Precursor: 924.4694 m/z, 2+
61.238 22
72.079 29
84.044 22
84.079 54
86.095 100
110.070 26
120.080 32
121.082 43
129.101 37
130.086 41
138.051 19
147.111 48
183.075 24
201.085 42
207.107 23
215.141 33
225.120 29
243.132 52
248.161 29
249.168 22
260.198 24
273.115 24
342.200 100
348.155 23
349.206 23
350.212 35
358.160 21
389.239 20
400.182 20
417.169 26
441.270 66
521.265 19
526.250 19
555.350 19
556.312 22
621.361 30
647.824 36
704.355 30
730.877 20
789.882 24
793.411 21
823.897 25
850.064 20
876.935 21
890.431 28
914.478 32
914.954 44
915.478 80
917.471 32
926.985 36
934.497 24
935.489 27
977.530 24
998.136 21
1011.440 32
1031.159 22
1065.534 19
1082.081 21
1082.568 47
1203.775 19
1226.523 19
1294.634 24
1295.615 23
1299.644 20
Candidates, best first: {"EIVVIHQDPEALDEIK": "high, 90%"}
Mods: none
Calculated monoisotopic mass: 1846.9676 Da
Error: -23.5 ppm
Explained intensity: 52%
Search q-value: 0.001
From protein: Isoleucine--tRNA ligase, cytoplasmic (IARS1, A0A8D0NUF4)
Residues: 849-864
Residues the ladder does not order: E1-I2, H6-D8, P9-D13
Interpreted peaks: 72.079 imm. V, 84.044 imm. E-H2O, 84.079 imm. K-NH3, 86.095 imm. L/I, 110.070 imm. H, 129.101 y1-H2O, 130.086 y1-NH3, 147.111 y1, 183.075 internal EA-H2O, 201.085 internal EA, 215.141 a2, 225.120 b2-H2O, 243.132 b2, 260.198 y2, 342.200 b3, 358.160 internal LDE, 389.239 y3, 441.270 b4, 526.250 internal PEALD, 647.824 y11^2, 704.355 y12^2, 914.478 y8, 915.478 precursor-H2O^2, 917.471 b8-NH3, 934.497 b8, 1294.634 y11

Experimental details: Sample origin: Sus scrofa domesticus. Sample conditions: strain: Large White x Landrace crossbred sows; time: day 6 after onset of estrus or insemination; method: Agilent 6550 Q-TOF, reversed-phase C18, positive ESI, auto MS/MS. The proteins had been digested by trypsin. Fragmentation method: CID.